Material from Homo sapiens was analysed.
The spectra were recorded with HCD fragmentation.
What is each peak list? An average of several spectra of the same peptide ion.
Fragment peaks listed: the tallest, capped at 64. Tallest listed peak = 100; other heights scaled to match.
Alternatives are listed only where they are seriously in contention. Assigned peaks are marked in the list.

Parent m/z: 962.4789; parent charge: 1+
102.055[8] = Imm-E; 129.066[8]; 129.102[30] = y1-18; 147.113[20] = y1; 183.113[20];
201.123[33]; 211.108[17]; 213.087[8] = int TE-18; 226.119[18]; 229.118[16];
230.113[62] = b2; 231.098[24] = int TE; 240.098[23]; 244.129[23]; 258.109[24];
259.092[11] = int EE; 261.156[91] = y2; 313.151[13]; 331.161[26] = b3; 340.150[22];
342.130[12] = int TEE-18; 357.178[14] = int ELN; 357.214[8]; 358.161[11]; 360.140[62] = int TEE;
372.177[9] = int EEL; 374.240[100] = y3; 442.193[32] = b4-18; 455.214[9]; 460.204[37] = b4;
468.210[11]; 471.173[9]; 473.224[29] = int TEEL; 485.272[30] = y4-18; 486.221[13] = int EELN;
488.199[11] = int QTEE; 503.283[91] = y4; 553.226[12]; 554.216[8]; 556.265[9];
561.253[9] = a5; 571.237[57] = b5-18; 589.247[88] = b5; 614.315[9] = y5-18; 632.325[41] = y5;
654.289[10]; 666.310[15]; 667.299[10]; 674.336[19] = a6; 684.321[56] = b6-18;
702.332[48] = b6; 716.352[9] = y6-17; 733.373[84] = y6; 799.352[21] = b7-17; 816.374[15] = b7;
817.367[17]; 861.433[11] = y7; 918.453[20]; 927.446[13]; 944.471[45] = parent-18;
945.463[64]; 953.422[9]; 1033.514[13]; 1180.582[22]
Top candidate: TQTEELNK
P(correct): 99%
Not ruled out: none in contention
Explained intensity: 72%
Backbone bonds with an ion: 7 of 7
Residues whose order the peaks leave open: none